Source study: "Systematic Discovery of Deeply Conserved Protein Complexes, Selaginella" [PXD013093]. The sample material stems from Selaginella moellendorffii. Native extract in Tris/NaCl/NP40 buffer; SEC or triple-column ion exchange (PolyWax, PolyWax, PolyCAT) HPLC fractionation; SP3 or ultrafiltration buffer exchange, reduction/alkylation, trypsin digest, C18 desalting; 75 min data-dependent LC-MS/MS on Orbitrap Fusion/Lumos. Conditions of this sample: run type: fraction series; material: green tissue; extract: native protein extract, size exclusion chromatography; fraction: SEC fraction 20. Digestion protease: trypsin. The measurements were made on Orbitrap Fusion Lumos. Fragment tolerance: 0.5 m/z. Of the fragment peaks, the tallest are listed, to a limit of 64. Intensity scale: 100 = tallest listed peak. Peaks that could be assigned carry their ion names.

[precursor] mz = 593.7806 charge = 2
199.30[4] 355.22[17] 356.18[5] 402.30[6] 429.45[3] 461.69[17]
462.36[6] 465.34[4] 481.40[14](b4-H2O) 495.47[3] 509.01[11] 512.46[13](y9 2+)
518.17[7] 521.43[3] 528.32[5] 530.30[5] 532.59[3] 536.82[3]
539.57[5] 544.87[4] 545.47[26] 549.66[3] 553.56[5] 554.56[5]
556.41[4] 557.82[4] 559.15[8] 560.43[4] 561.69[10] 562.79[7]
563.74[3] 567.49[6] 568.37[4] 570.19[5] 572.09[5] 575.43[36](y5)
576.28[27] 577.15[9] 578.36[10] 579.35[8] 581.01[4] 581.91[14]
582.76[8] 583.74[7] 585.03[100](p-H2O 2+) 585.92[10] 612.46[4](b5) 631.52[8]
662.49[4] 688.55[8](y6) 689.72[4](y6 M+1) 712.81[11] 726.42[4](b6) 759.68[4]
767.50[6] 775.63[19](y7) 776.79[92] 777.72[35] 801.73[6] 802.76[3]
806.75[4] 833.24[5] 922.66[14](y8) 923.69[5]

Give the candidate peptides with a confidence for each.
YTM[Oxidation]SINSQAR
Estimated confidence: high